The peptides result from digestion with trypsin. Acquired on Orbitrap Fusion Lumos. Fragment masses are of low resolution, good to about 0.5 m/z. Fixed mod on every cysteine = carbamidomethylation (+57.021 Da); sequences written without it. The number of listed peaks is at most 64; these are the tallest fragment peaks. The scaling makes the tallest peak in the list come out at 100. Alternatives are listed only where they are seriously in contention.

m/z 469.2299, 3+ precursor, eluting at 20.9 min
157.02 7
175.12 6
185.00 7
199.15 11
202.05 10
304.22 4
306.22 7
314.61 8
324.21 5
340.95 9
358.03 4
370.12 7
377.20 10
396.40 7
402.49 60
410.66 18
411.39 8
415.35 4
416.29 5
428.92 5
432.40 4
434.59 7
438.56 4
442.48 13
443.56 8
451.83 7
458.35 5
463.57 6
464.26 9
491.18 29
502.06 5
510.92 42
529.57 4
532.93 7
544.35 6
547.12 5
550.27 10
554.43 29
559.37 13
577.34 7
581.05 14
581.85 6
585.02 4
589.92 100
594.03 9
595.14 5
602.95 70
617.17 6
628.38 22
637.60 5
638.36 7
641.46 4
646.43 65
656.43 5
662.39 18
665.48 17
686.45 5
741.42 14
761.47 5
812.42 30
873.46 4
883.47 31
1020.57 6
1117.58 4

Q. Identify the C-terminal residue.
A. Arginine, i.e. R.

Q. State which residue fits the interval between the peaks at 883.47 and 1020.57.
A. Between the peaks lies a gap of 137.10, matching histidine (H), for which the residue mass is 137.06.

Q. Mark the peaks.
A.
ion	m/z
y1	175.12
y2	306.22
y3	377.20
y4	491.18
y5	628.38
y5 2+	314.61
y6	741.42
y7	812.42
y8	883.47
y8 2+	442.48
y9	1020.57
y9 2+	510.92
y9 3+	340.95
y10 2+	554.43
y11 2+	602.95
y11 3+	402.49
b2	202.05
b9 2+	458.35
y11-H2O 2+	594.03

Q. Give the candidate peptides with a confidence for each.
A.
- SNPSHAALHNAMR [high]